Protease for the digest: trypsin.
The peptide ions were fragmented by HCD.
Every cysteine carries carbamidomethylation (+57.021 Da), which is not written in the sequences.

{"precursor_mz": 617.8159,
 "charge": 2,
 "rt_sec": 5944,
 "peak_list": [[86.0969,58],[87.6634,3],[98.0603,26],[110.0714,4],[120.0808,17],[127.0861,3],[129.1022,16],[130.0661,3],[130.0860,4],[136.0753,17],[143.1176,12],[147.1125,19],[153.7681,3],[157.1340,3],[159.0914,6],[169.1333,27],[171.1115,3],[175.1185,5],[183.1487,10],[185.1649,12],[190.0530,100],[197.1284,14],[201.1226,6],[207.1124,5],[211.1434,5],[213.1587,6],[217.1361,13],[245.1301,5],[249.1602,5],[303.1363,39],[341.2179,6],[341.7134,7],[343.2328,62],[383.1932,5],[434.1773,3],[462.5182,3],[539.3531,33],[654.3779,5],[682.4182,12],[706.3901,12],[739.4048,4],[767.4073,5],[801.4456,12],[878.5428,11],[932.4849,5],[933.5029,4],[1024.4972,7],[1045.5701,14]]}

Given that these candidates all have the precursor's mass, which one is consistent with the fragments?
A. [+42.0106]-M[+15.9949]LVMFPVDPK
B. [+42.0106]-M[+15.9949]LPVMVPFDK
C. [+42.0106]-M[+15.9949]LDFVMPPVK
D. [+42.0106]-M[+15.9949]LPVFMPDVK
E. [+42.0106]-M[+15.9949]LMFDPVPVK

E. b and y ions matched in the spectrum: 5 for A, 5 for B, 6 for C, 5 for D and 10 for E.

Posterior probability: 99%
Assignments: 86.0969: imm. L/I; 120.0808: imm. F; 129.1022: y(1)-H2O; 130.0860: y(1)-NH3; 147.1125: y(1); 169.1333: int(PV-CO); 190.0530: b(1); 197.1284: int(PV); 217.1361: int(LM-CO); 245.1301: int(LM); 303.1363: b(2); 343.2328: y(3); 434.1773: b(3); 539.3531: y(5); 654.3779: y(6); 801.4456: y(7); 932.4849: y(8); 1045.5701: y(9)